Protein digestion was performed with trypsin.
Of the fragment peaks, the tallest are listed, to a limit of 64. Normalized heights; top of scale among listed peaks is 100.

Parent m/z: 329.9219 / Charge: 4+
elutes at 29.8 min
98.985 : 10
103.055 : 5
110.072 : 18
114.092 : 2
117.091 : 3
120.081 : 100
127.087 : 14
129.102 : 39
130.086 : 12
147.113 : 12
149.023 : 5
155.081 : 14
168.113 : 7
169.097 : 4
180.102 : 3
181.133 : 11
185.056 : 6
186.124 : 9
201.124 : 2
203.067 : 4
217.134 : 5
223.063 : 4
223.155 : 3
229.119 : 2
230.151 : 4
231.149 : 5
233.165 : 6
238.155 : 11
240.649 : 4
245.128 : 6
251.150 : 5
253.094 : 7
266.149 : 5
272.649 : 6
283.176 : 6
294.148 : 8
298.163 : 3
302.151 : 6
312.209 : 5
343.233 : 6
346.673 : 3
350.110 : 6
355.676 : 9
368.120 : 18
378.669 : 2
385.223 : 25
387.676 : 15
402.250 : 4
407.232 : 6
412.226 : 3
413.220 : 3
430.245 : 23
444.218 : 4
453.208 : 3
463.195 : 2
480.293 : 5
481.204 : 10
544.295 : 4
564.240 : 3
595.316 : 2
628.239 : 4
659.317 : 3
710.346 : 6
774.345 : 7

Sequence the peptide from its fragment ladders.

Converting the precursor at m/z 329.9219 (4+) to neutral mass gives 1315.658 Da.

y ions, from the C-terminus, starting at water plus a proton (19.018):
y1 147.113: +128.095 = K
y2 294.148: +147.035 = M(+15.99)
y3 407.232: +113.084 = L/I
y4 544.295: +137.063 = H
y5 659.317: +115.022 = D
y6 774.345: +115.028 = D
Step from the last y ion to MH+: 542.32 = a stretch of undetermined residues

b ions read from the N-terminal end; the starting point is a proton (1.007):
b2 186.124: +185.117 = maybe G + K; order not shown
b3 283.176: +97.052 = P
b4 430.245: +147.069 = F

Given the precursor mass, the b ion at 430.245 and the y ion at 774.345 break bonds that are 113.08 apart: L/I

Together the steps give [185.117 Da]PFLDDHLM[Oxidation]K, with each open stretch written as its mass. Any L could be I.

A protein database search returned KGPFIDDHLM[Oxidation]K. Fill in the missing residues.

KG weighs 185.116, for the gap of 185.117.
Its calculated mass is 1315.659 Da, and the precursor gives 1315.658.

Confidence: high, 99%
Fragment annotation: {"immonium H": 110.072, "immonium F": 120.081, "internal GP-CO": 127.087, "y1-H2O": 129.102, "y1-NH3": 130.086, "y1": 147.113, "internal GP": 155.081, "b2-H2O": 168.113, "b2-NH3": 169.097, "b2": 186.124, "internal ID-CO": 201.124, "internal PF-CO": 217.134, "internal HL-CO": 223.155, "internal ID": 229.119, "y2-CH4SO": 230.151, "y4-CH4SO++": 240.649, "internal PF": 245.128, "internal HL": 251.150, "internal DH": 253.094, "b3-NH3": 266.149, "y4++": 272.649, "b3": 283.176, "y2": 294.148, "internal GPF": 302.151, "y3-CH4SO": 343.233, "y6-CH4SO++": 355.676, "internal DDH": 368.120, "y6-H2O++": 378.669, "y6++": 387.676, "a4": 402.250, "y3": 407.232, "b4-NH3": 413.220, "b4": 430.245, "y7++": 444.218, "y4-CH4SO": 480.293, "internal IDDH": 481.204, "y4": 544.295, "y5-CH4SO": 595.316, "y5": 659.317, "y6-CH4SO": 710.346, "y6": 774.345}